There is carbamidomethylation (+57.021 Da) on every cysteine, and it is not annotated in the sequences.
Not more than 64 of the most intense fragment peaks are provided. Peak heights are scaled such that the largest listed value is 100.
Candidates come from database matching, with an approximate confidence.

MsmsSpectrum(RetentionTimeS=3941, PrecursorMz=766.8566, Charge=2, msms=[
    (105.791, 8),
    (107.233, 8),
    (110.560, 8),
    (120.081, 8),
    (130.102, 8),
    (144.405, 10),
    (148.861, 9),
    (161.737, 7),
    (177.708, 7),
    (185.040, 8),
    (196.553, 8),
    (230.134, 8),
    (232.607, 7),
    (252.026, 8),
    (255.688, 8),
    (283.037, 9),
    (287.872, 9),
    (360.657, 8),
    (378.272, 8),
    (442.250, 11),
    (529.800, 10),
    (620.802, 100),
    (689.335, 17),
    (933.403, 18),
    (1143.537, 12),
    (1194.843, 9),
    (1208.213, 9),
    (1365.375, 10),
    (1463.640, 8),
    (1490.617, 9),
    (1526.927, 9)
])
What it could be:
- YEPPIEDGAMPSAR - 90%
Formula: C66H101N17O23S | Theoretical neutral mass: 1531.6977 Da | Precursor mass error: +0.6 ppm | Intensity explained: 39% | Backbone bonds with an ion: 4 of 13 | Species: Sparus aurata | Residues the ladder does not order: Y1-E2, P4-I5, E6-D7, G8-R14
Peak annotations:
y12 2+: 620.802
y9: 933.403
y7: 689.335
y11: 1143.537

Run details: The specimen is from Sparus aurata. Conditions of this sample: material: liver; trial: net handling; time: 45 days. The enzyme used for digestion was trypsin. Which instrument? Q Exactive.